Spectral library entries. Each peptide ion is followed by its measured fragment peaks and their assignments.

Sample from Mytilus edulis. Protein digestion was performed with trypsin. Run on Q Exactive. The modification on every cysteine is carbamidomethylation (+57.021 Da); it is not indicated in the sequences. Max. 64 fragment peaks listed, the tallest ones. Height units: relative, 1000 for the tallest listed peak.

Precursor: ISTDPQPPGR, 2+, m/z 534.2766
[
[74.06,56] "imm(T)"
[84.04,153] "imm(Q-NH3)"
[84.08,393]
[86.10,959] "imm(L/I)"
[88.04,33] "imm(D)"
[101.07,91] "imm(Q)"
[102.05,114]
[110.07,173]
[115.09,50]
[116.07,46]
[120.08,47]
[129.07,76]
[129.10,349]
[130.07,46]
[130.09,145]
[136.08,107]
[143.08,34]
[143.12,40]
[147.11,164]
[158.09,36] "y1-NH3"
[159.08,38]
[159.09,55]
[167.05,36]
[169.13,97]
[171.08,99] "internal ST-H2O"
[173.13,175] "a2"
[175.12,193] "y1"
[183.11,38] "b2-H2O"
[187.07,32]
[189.09,45] "internal ST"
[196.14,137]
[197.13,137]
[199.07,42]
[201.12,166] "b2"
[214.15,163]
[215.14,39]
[217.14,37]
[225.04,29]
[225.12,30]
[226.12,183] "internal PQ"
[239.09,44]
[317.66,26] "y6-NH3(2+)"
[326.18,181] "y6(2+)"
[329.19,32] "y3"
[409.22,85] "y4-NH3"
[426.24,592] "y4"
[524.78,45]
[528.25,29]
[554.30,36] "y5"
[616.32,31]
[625.31,33]
[627.32,30]
[629.30,42]
[641.35,48]
[651.35,1000] "y6"
[704.33,40]
[722.35,190]
[734.03,28]
[762.27,30]
[816.41,32]
[823.43,42]
[867.43,112] "y8"
[954.46,169] "y9"
[1053.25,30]
]
Certainty: firm, 99%

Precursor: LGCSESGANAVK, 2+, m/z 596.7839
[
[84.08,175] "imm(K-NH3)"
[86.10,659] "imm(L/I)"
[101.07,41]
[110.07,166]
[116.02,42]
[129.10,204] "y1-H2O"
[130.09,188] "y1-NH3"
[133.04,821] "imm(C(cam))"
[143.12,111] "a2"
[147.11,253] "y1"
[157.06,93]
[164.12,46]
[166.06,349]
[169.13,44]
[171.11,174] "b2"
[181.11,101]
[188.14,136]
[204.13,38]
[209.10,170]
[209.14,187]
[217.08,82]
[218.06,111]
[220.07,102]
[220.11,280]
[237.13,1000]
[240.13,82]
[246.18,97] "y2"
[248.07,125]
[268.16,109]
[290.16,88]
[303.15,108] "a3"
[308.17,569]
[314.15,40] "internal GANA"
[317.22,86] "y3"
[327.16,40]
[330.14,36] "internal SGAN"
[331.14,238] "b3"
[367.23,45]
[371.24,41]
[384.15,46]
[392.21,101]
[401.18,105]
[414.24,42] "y4-NH3"
[422.71,114] "y9-H2O(2+)"
[431.26,172] "y4"
[495.29,75]
[503.24,84]
[511.73,42] "y10(2+)"
[512.21,45]
[520.27,77]
[559.32,281] "y6"
[575.33,38]
[619.34,100]
[646.35,619] "y7"
[674.40,38]
[690.37,126]
[757.38,81] "y8-H2O"
[775.39,334] "y8"
[862.42,784] "y9"
[868.48,42]
[886.50,833]
[957.54,426]
[1022.44,101]
[1079.48,443] "y11"
]
Certainty: firm, 99%

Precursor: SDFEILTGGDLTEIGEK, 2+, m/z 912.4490
[
[129.10,89] "y1-H2O"
[130.09,50] "y1-NH3"
[133.04,36]
[136.07,115]
[143.35,37]
[147.11,114] "y1"
[147.12,36]
[159.09,54]
[171.08,44]
[173.13,39]
[175.12,73]
[200.14,48]
[203.07,99] "b2"
[215.14,110] "internal LT"
[216.10,68] "internal TGG"
[243.13,89] "internal EI"
[244.17,122]
[245.09,58]
[249.12,95] "internal FE-CO"
[258.14,48] "y2-H2O"
[263.10,66] "internal DF"
[276.41,51]
[277.09,75]
[277.12,618] "internal FE"
[289.82,54]
[313.11,52]
[333.18,303] "y3"
[343.34,71]
[350.13,481] "b3"
[390.20,221] "internal FEI"
[407.23,56]
[440.29,247]
[444.21,111]
[446.26,313] "y4"
[451.18,138] "a4"
[461.17,113] "b4-H2O"
[479.18,682] "b4"
[485.18,61]
[486.27,71]
[498.22,64]
[504.28,436]
[547.24,97]
[555.23,61]
[567.30,66]
[574.25,98] "b5-H2O"
[575.31,123] "y5"
[580.23,67]
[592.26,242] "b5"
[629.24,74]
[674.30,63]
[676.35,87] "y6"
[687.33,76] "b6-H2O"
[787.37,95]
[789.43,234] "y7"
[961.48,210] "y9"
[994.06,73]
[1018.50,875] "y10"
[1101.54,104] "y11-H2O"
[1119.55,1000] "y11"
[1232.62,904] "y12"
[1345.72,255] "y13"
]
Certainty: firm, 99%

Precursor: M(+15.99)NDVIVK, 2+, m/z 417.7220
[
[70.07,98]
[72.08,569] "imm(V)"
[74.06,359]
[84.04,178]
[84.08,625] "imm(K-NH3)"
[86.10,700] "imm(L/I)"
[87.06,67] "imm(N)"
[88.04,34] "imm(D)"
[101.07,244]
[102.05,120]
[104.05,71] "imm(M)"
[110.07,96]
[120.08,63]
[129.10,670] "y1-H2O"
[130.09,656] "y1-NH3"
[136.07,73]
[138.05,169]
[147.11,1000] "y1"
[153.07,97]
[159.09,33]
[173.13,72]
[175.12,191]
[181.06,35]
[185.16,75] "internal VI-CO"
[186.12,31]
[187.14,91]
[198.09,70] "b2-CH4SO"
[213.16,99] "internal VI"
[215.10,79] "internal DV"
[215.14,57]
[217.06,154]
[228.17,63] "y2-H2O"
[230.08,30] "internal ND"
[246.18,543] "y2"
[262.08,129] "b2"
[288.20,31]
[296.09,87]
[313.11,99] "b3-CH4SO"
[328.19,62] "internal DVI"
[329.15,146] "internal NDV"
[339.13,187]
[359.26,256] "y3"
[360.08,75] "b3-NH3"
[377.11,191] "b3"
[377.21,159]
[385.72,185] "prec-CH4SO(2+)"
[395.15,165]
[409.21,32] "prec-NH3(2+)"
[412.18,165] "b4-CH4SO"
[431.16,57]
[448.19,65] "a4"
[452.21,34]
[458.33,141] "y4"
[459.15,63] "b4-NH3"
[476.18,141] "b4"
[488.29,62]
[508.24,94]
[517.31,32]
[525.26,123] "b5-CH4SO"
[559.33,35]
[573.36,139] "y5"
[687.40,87] "y6"
[697.38,96]
[703.36,63]
]
Certainty: firm, 99%